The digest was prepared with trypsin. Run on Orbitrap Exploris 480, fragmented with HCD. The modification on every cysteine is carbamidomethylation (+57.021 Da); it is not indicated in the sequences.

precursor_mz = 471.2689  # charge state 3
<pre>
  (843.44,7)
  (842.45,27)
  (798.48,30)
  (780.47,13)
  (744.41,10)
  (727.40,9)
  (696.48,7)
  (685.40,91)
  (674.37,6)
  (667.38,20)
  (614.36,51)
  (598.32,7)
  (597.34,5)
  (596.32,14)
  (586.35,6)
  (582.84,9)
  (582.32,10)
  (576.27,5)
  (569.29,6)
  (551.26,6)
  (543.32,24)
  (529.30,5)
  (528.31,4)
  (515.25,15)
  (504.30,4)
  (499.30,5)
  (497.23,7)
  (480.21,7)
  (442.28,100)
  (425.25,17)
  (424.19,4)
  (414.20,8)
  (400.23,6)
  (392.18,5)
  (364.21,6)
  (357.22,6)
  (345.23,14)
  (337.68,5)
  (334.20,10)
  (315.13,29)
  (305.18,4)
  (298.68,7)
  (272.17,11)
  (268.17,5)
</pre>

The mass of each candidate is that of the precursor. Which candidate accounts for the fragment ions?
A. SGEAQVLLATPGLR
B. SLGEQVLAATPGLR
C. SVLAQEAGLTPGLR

B; SLGEQVLAATPGLR. Number of matched b and y ions: 5 for A, 9 for B and 5 for C.

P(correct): 0.99
Peaks accounted for: 268.17 internal-PGL | 272.17 y5 2+ | 298.68 y6-H2O 2+ | 315.13 internal-GEQ | 334.20 y7-H2O 2+ | 345.23 y3 | 357.22 internal-LAAT | 414.20 internal-GEQV | 425.25 y4-NH3 | 442.28 y4 | 497.23 b5-H2O | 504.30 y10-H2O 2+ | 515.25 b5 | 543.32 y5 | 597.34 y6-NH3 | 614.36 y6 | 667.38 y7-H2O | 685.40 y7 | 727.40 b7 | 780.47 y8-H2O | 798.48 y8